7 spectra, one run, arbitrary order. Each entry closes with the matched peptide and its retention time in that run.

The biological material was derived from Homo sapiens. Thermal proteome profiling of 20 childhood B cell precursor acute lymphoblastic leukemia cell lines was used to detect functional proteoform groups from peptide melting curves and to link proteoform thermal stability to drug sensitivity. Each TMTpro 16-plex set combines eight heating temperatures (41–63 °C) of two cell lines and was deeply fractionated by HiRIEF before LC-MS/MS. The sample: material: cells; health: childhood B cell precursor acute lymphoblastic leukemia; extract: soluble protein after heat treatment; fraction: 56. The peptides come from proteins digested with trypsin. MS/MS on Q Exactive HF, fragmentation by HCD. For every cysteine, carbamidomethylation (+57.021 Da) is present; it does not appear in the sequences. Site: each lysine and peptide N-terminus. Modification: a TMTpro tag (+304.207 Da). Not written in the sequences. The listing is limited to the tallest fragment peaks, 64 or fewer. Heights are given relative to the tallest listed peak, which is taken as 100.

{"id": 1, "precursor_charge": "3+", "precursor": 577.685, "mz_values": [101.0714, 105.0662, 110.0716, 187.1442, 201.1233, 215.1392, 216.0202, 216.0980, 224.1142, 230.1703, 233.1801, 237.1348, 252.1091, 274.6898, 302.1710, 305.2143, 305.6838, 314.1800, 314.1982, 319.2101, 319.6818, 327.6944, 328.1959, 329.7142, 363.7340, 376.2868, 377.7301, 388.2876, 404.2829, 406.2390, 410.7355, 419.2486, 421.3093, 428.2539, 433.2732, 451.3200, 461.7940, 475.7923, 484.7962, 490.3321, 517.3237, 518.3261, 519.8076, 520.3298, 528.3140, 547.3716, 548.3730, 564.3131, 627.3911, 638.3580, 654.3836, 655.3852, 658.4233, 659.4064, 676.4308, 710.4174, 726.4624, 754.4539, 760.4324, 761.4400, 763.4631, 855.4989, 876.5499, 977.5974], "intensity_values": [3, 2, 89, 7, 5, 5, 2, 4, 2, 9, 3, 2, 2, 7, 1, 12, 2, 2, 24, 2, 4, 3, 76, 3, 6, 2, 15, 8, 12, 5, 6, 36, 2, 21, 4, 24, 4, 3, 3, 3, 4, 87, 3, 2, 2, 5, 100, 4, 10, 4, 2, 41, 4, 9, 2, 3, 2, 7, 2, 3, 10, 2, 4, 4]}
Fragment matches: 451.3200 y1 +K | 548.3730 y2 +P | 274.6898 y2++ | 676.4308 y3 +Q | 763.4631 y4 +S | 876.5499 y5 +L | 977.5974 y6 +T | 404.2829 b1 +V | 518.3261 b2 +N | 655.3852 b3 +H | 328.1959 b3++ | 754.4539 b4 +V | 377.7301 b4++ | 855.4989 b5 +T | 428.2539 b5++ | 484.7962 b6++ +L | 528.3140 b7++ +S | 658.4233 y3-H2O | 659.4064 y3-NH3 | 638.3580 b3-NH3 | 319.6818 b3-NH3++ | 419.2486 b5-H2O++ | 475.7923 b6-H2O++ | 376.2868 a1 | 490.3321 a2 | 627.3911 a3 | 726.4624 a4 | 187.1442 int TL-CO | 201.1233 int VT | 215.1392 int TL | 216.0980 int SQ | 224.1142 int NH-CO | 237.1348 int HV | 252.1091 int NH | 302.1710 int TLS | 101.0714 imm Q | 110.0716 imm H | 305.2143 tag ion
ID: VNHVTLSQPK
Assignment confidence: 99%
RT (min): 26.7

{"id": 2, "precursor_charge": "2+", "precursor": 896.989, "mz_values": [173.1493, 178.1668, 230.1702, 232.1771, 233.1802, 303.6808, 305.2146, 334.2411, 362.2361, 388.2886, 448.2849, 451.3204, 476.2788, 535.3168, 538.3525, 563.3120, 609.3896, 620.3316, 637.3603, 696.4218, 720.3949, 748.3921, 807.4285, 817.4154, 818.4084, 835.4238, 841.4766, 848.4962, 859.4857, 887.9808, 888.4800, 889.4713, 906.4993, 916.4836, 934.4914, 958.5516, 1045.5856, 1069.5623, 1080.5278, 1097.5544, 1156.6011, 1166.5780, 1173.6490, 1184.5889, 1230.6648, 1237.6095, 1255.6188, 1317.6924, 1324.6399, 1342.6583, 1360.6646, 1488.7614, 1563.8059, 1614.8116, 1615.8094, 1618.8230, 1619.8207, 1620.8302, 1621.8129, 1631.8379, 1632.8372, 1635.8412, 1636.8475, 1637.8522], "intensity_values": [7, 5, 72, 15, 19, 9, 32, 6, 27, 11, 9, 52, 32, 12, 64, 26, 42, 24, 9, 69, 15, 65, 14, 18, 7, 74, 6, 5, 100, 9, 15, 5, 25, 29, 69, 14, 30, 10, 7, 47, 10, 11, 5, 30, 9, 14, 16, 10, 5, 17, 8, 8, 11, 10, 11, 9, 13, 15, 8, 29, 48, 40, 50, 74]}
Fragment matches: 451.3204 y1 +K | 538.3525 y2 +S | 609.3896 y3 +A | 696.4218 y4 +S | 859.4857 y5 +Y | 958.5516 y6 +V | 1045.5856 y7 +S | 1173.6490 y8 +Q | 1230.6648 y9 +G | 1317.6924 y10 +S | 362.2361 b1 +G | 476.2788 b2 +N | 563.3120 b3 +S | 620.3316 b4 +G | 748.3921 b5 +Q | 835.4238 b6 +S | 934.4914 b7 +V | 1097.5544 b8 +Y | 1184.5889 b9 +S | 1255.6188 b10 +A | 1342.6583 b11 +S | 841.4766 y5-H2O | 817.4154 b6-H2O | 916.4836 b7-H2O | 1080.5278 b8-NH3 | 1166.5780 b9-H2O | 1237.6095 b10-H2O | 1324.6399 b11-H2O | 334.2411 a1 | 448.2849 a2 | 535.3168 a3 | 720.3949 a5 | 807.4285 a6 | 906.4993 a7 | 1069.5623 a8 | 887.9808 precursor-H2O++ | 888.4800 precursor-NH3++ | 305.2146 tag ion
ID: GNSGQSVYSASK
Assignment confidence: 99%
RT (min): 25.1

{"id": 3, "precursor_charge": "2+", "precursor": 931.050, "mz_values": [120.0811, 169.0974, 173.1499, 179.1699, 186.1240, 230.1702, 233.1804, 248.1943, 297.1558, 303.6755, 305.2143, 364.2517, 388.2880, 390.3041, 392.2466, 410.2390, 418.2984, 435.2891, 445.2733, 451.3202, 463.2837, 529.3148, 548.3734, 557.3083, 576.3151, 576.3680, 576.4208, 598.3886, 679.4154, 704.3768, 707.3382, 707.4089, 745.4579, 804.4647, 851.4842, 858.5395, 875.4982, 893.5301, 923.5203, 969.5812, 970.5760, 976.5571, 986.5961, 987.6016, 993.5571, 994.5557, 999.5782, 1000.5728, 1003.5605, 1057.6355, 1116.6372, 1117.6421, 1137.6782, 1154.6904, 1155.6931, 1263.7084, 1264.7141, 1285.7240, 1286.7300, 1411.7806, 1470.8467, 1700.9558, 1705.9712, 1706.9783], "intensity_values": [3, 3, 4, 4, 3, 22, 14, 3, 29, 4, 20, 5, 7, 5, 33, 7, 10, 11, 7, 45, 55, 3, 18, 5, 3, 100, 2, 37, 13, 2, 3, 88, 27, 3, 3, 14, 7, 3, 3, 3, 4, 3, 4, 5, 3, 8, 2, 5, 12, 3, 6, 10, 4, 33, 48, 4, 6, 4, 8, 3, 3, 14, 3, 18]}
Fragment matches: 451.3202 y1 +K | 598.3886 y2 +F | 745.4579 y3 +F | 858.5395 y4 +L | 986.5961 y5 +Q | 1057.6355 y6 +A | 1154.6904 y7 +P | 1285.7240 y8 +M | 392.2466 b1 +S | 463.2837 b2 +A | 576.3680 b3 +L | 707.4089 b4 +M | 804.4647 b5 +P | 875.4982 b6 +A | 1003.5605 b7 +Q | 1116.6372 b8 +L | 1263.7084 b9 +F | 969.5812 y5-NH3 | 445.2733 b2-H2O | 364.2517 a1 | 435.2891 a2 | 548.3734 a3 | 679.4154 a4 | 169.0974 int PA | 297.1558 int PAQ | 410.2390 int PAQL | 557.3083 int PAQLF | 704.3768 int PAQLFF | 120.0811 imm F | 305.2143 tag ion | 987.6016 y5 iso1 | 1264.7141 b9 iso1
ID: SALMPAQLFFK
Assignment confidence: 99%
RT (min): 54.2

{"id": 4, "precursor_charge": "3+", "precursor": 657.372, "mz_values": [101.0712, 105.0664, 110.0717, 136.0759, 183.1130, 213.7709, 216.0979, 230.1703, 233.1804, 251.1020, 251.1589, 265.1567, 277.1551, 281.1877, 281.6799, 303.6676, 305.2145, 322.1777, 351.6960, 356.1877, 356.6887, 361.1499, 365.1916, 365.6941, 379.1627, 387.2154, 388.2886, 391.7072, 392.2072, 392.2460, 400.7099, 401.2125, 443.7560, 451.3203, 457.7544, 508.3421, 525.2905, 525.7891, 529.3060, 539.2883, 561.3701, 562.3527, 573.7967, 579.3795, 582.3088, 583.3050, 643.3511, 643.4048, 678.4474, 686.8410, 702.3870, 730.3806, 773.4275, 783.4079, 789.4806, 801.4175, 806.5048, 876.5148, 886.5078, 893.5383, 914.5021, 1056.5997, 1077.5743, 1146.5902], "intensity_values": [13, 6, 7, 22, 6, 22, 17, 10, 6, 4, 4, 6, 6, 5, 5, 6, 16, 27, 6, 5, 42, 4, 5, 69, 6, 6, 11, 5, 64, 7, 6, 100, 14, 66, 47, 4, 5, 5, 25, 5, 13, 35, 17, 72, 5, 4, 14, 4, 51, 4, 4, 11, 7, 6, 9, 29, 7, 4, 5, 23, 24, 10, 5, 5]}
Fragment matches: 451.3203 y1 +K | 579.3795 y2 +Q | 678.4474 y3 +V | 806.5048 y4 +Q | 893.5383 y5 +S | 1056.5997 y6 +Y | 392.2460 b1 +S | 529.3060 b2 +H | 265.1567 b2++ | 643.3511 b3 +N | 322.1777 b3++ | 730.3806 b4 +S | 365.6941 b4++ | 801.4175 b5 +A | 401.2125 b5++ | 914.5021 b6 +L | 457.7544 b6++ | 1077.5743 b7 +Y | 539.2883 b7++ | 561.3701 y2-H2O | 562.3527 y2-NH3 | 281.6799 y2-NH3++ | 789.4806 y4-NH3 | 876.5148 y5-NH3 | 356.6887 b4-H2O++ | 783.4079 b5-H2O | 392.2072 b5-H2O++ | 1146.5902 b8-H2O | 573.7967 b8-H2O++ | 702.3870 a4 | 773.4275 a5 | 886.5078 a6 | 216.0979 int SQ | 251.1020 int YS | 277.1551 int LY | 361.1499 int YSQ-H2O | 379.1627 int YSQ | 101.0712 imm Q | 110.0717 imm H | 136.0759 imm Y | 305.2145 tag ion
ID: SHNSALYSQVQK
Assignment confidence: 99%
RT (min): 25.2

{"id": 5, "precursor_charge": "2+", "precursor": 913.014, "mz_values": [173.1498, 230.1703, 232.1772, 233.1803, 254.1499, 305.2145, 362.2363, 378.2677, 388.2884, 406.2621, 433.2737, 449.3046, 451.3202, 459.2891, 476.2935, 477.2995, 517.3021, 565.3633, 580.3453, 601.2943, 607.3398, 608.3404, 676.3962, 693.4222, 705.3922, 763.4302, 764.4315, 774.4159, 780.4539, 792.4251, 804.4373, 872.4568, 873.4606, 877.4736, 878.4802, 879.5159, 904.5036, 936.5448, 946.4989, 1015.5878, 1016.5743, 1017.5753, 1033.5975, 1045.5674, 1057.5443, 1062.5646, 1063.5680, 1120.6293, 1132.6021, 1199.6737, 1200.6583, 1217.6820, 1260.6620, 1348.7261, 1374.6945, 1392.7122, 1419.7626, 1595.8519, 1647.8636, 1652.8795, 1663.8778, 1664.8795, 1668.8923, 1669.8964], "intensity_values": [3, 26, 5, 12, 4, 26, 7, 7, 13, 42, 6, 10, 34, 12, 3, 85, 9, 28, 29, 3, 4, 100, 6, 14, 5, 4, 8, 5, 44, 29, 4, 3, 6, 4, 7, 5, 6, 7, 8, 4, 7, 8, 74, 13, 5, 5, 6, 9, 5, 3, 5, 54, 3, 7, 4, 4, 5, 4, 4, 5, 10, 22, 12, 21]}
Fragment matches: 451.3202 y1 +K | 565.3633 y2 +N | 693.4222 y3 +Q | 780.4539 y4 +S | 879.5159 y5 +V | 936.5448 y6 +G | 1033.5975 y7 +P | 517.3021 y7++ | 1120.6293 y8 +S | 1217.6820 y9 +P | 1348.7261 y10 +M | 1419.7626 y11 +A | 406.2621 b1 +T | 477.2995 b2 +A | 608.3404 b3 +M | 705.3922 b4 +P | 792.4251 b5 +S | 946.4989 b7 +PG | 1045.5674 b8 +V | 1132.6021 b9 +S | 1260.6620 b10 +Q | 1374.6945 b11 +N | 676.3962 y3-NH3 | 763.4302 y4-NH3 | 1015.5878 y7-H2O | 1016.5743 y7-NH3 | 1199.6737 y9-H2O | 1200.6583 y9-NH3 | 459.2891 b2-H2O | 774.4159 b5-H2O | 378.2677 a1 | 449.3046 a2 | 580.3453 a3 | 764.4315 a5 | 1017.5753 a8 | 904.5036 precursor-NH3++ | 254.1499 int PGV | 305.2145 tag ion
ID: TAMPSPGVSQNK
Assignment confidence: 99%
RT (min): 29.5

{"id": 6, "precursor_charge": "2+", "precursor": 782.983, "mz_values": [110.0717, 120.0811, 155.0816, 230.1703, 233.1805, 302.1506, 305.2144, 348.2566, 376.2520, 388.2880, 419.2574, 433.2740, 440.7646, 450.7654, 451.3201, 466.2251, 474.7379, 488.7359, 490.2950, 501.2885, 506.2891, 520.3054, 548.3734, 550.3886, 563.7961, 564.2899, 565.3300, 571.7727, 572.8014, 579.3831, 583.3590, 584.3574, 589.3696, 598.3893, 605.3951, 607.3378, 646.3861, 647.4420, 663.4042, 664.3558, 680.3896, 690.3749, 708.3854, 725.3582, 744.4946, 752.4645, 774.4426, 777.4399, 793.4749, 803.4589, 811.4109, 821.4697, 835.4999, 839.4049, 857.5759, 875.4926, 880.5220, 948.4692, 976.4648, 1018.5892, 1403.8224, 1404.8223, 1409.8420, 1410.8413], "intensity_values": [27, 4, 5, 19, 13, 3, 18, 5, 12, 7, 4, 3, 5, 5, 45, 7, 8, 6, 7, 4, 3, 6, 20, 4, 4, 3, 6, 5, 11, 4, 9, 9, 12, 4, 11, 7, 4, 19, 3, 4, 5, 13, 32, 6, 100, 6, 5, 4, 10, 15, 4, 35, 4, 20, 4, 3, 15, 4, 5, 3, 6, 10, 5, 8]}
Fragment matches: 451.3201 y1 +K | 550.3886 y2 +V | 647.4420 y3 +P | 744.4946 y4 +P | 857.5759 y5 +L | 376.2520 b1 +A | 433.2740 b2 +G | 520.3054 b3 +S | 607.3378 b4 +S | 708.3854 b5 +T | 821.4697 b6 +L | 690.3749 b5-H2O | 803.4589 b6-H2O | 348.2566 a1 | 680.3896 a5 | 793.4749 a6 | 305.2144 tag ion
ID: AGSSTLPPVK
Assignment confidence: 99%
RT (min): 32.3

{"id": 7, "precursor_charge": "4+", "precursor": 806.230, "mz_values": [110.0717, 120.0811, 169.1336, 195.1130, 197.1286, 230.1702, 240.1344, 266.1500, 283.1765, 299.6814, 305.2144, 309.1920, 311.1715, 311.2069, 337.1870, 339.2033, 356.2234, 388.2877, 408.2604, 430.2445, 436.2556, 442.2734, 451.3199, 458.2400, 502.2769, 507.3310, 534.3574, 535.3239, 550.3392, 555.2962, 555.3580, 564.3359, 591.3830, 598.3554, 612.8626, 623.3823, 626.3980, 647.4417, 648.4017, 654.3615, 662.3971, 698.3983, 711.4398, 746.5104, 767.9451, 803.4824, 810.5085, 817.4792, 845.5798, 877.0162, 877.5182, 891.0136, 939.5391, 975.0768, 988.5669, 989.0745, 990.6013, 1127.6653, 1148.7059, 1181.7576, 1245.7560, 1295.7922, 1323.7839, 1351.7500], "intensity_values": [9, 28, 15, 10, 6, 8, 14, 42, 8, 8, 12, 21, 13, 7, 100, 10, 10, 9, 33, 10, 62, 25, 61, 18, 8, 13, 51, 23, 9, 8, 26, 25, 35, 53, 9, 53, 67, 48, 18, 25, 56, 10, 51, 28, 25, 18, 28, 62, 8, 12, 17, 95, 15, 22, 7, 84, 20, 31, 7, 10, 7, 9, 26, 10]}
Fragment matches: 451.3199 y1 +K | 598.3554 y2 +M(ox) | 299.6814 y2++ | 711.4398 y3 +L | 356.2234 y3++ | 810.5085 y4 +V | 1148.7059 y8 | 1245.7560 y9 +P | 623.3823 y9++ | 442.2734 b1 +H | 555.3580 b2 +L | 626.3980 b3 +A | 877.5182 b6 +PPG | 990.6013 b7 +L | 1127.6653 b8 +H | 564.3359 b8++ | 612.8626 b9++ +P | 1323.7839 b10 +V | 662.3971 b10++ | 767.9451 b13++ +PGG | 817.4792 b14++ +V | 891.0136 b15++ +F | 939.5391 b16++ +P | 989.0745 b17++ +V | 534.3574 y2-CH4SO | 647.4417 y3-CH4SO | 746.5104 y4-CH4SO | 845.5798 y5-CH4SO | 1181.7576 y9-CH4SO | 591.3830 y9-CH4SO++ | 1295.7922 a10 | 169.1336 int PV-CO | 195.1130 int PP | 197.1286 int PV | 240.1344 int PAA | 266.1500 int APP | 311.1715 int VPGG | 337.1870 int PPAA | 339.2033 int PAAV | 436.2556 int PPAAV | 458.2400 int PGGVF | 502.2769 int PPGLH | 535.3239 int PPAAVV | 555.2962 int PGGVFP | 110.0717 imm H | 120.0811 imm F | 305.2144 tag ion
ID: HLAPPGLHPVPGGVFPVPPAAVVLM(ox)K
Assignment confidence: 99%
RT (min): 48.5